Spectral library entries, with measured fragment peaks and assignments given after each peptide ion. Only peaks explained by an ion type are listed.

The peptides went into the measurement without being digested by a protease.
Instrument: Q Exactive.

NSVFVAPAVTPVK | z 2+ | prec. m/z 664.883
141.1024 ... 0.05 AP-28 internal; 147.1130 ... 0.08 y1; 169.0974 ... 0.13 AP internal; 169.1338 ... 0.11 PV-28 internal
171.1130 ... 0.04 VA internal; 174.0876 ... 0.18 a2; 181.0974 ... 0.04 TP-18 internal; 184.0719 ... 0.13 b2-18
187.1079 ... 0.04 SV internal; 197.1287 ... 0.09 PV internal; 199.1078 ... 0.04 TP internal; 202.0824 ... 0.36 b2
219.1492 ... 0.16 VF-28 internal; 240.1345 ... 0.06 APA internal; 247.1443 ... 0.24 VF internal; 268.1656 ... 0.15 VAP internal
273.1559 ... 0.08 a3; 283.1404 ... 0.51 b3-18; 298.1767 ... 0.04 VTP internal; 301.1509 ... 0.69 b3
316.1661 ... 0.04 SVF-18 internal; 318.1820 ... 0.05 FVA internal; 325.2235 ... 0.04 y3-18; 334.1764 ... 0.05 SVF internal
339.2029 ... 0.07 VAPA internal; 343.2343 ... 0.60 y3; 346.2127 ... 0.04 VFV internal; 356.2232 ... 0.04 y7^2
369.2138 ... 0.16 PAVT internal; 415.2346 ... 0.05 FVAP internal; 417.2473 ... 0.04 VFVA internal; 430.2086 ... 0.06 b4-18
444.2821 ... 0.35 y4; 448.2200 ... 0.14 b4; 543.3507 ... 0.07 y5; 693.4327 ... 0.05 y7-18
711.4408 ... 1.00 y7; 764.4647 ... 0.06 y8-18; 782.4777 ... 0.81 y8; 881.5466 ... 0.60 y9
1028.6149 ... 0.98 y10; 1127.6849 ... 0.13 y11
Confidence: 0.99

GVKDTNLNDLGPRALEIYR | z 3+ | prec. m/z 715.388
175.1192 ... 0.11 y1; 216.0986 ... 0.03 TN internal; 244.1291 ... 0.05 KD internal; 400.2191 ... 0.11 b4
451.2668 ... 0.07 y3; 501.2652 ... 0.04 b5; 537.8074 ... 0.13 y9^2; 594.3488 ... 0.92 y10^2
663.3585 ... 0.25 y17^3; 708.8832 ... 0.22 y12^2; 765.4297 ... 0.19 y13^2; 822.4464 ... 0.26 y14^2
872.9720 ... 0.40 y15^2; 930.4855 ... 1.00 y16^2; 957.4604 ... 0.05 b9; 994.5336 ... 0.19 y17^2
Confidence: 0.99